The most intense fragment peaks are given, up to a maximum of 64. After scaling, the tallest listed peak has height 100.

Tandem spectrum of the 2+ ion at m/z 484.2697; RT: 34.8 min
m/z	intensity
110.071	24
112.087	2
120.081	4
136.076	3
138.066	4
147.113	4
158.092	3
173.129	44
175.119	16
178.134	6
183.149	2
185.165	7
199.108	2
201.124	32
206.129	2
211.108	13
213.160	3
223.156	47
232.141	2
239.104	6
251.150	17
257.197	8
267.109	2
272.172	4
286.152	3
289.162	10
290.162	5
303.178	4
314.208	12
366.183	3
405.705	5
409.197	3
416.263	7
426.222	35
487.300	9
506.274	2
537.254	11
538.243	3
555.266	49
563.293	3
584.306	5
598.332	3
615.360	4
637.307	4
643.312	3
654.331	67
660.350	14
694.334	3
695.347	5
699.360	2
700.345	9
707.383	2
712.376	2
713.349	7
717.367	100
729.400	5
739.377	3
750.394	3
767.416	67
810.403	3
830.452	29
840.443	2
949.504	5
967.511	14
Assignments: {"H immonium": 110.071, "R-NH3 immonium": 112.087, "y1-NH3": 158.092, "a2": 173.129, "y1": 175.119, "int(LV-CO)": 185.165, "b2": 201.124, "int(LV)": 213.160, "y2": 232.141, "int(EH)": 267.109, "y3": 289.162, "b3": 314.208, "y4-NH3": 409.197, "y4": 426.222, "y5-H2O": 537.254, "y5-NH3": 538.243, "y5": 555.266, "y6-NH3": 637.307, "y6": 654.331, "y7-NH3": 750.394, "y7": 767.416}
Best hit: SLLVEHGGR
ID confidence: firm
Competing matches: -
Mods: none
Formula: C41H70N14O13
Monoisotopic mass: 966.5247 Da
Bond coverage: 7 of 8
Neutral mass: 966.525 Da
Order taken from the database: S1-L2
Further peaks fit a co-eluting peptide: HIGPGPAYR (2+), giving b2 251.150, y4 506.274, y5 563.293, y6 660.350, y7 717.367, y8 830.452

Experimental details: Conditions of this sample: organism: Cuerna striata; material: spermatostyles (pooled from several males); extract: SDS-PAGE gel slice, in-gel tryptic digest; fraction: gel slice 2. Proteolytic enzyme: trypsin. Instrument = Orbitrap Fusion Lumos.